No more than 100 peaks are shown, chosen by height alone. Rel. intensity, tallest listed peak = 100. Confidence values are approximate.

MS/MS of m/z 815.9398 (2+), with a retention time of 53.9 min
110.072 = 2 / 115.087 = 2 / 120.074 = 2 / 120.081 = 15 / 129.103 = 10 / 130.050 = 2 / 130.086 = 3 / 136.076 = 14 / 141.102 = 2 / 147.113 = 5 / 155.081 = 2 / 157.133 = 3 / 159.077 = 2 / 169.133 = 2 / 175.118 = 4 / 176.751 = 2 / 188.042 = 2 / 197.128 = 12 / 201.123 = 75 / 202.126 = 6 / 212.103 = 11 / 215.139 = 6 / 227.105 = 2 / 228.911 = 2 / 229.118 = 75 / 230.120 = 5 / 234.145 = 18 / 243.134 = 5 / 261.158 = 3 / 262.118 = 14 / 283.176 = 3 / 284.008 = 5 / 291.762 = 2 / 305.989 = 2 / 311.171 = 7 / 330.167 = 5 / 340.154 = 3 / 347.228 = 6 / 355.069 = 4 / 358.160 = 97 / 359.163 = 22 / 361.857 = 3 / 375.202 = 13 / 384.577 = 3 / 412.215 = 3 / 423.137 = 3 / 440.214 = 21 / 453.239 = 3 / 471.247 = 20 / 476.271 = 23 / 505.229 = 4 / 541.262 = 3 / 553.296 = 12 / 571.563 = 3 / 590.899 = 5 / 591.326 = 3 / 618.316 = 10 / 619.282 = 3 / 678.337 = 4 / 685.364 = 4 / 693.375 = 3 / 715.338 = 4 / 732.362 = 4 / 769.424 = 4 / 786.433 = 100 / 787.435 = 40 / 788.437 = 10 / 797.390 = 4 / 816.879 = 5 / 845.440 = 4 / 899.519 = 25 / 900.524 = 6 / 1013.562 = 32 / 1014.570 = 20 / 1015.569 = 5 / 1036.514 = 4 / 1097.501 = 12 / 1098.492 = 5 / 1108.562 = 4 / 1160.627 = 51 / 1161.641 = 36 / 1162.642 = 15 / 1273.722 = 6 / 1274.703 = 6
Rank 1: DLEIFNLPNVEISK
How sure: 0.99
Formula: C74H119N17O24; Calculated monoisotopic mass: 1629.8614 Da; Precursor mass error: +2.2 ppm; From protein: Ubiquitin-conjugating enzyme E2 variant 3 (UEVLD, Q8IX04); Protein's organism: Homo sapiens; Precursor neutral mass: 1629.865 Da
Fragment matches:
F immonium 120.081
y1-H2O 129.103
y1-NH3 130.086
y1 147.113
a2 201.123
a2 13C 202.126
internal PN 212.103
internal LE-CO 215.139
b2 229.118
b2 13C 230.120
y2 234.145
internal LE 243.134
internal IF 261.158
internal FN 262.118
internal PNV 311.171
a3 330.167
b3-H2O 340.154
y3 347.228
b3 358.160
b3 13C 359.163
internal IFN 375.202
internal PNVE 440.214
b4-H2O 453.239
b4 471.247
y4 476.271
internal PNVEI 553.296
b5 618.316
y12-NH3++ 693.375
b6-NH3 715.338
b6 732.362
y7 786.433
y7 13C 787.435
y7 13C2 788.437
b7 845.440
y8 899.519
y8 13C 900.524
y9 1013.562
y9 13C 1014.570
y9 13C2 1015.569
y10 1160.627
y11 1273.722

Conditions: The sample analysed here came from Homo sapiens. The spectra were recorded with HCD fragmentation.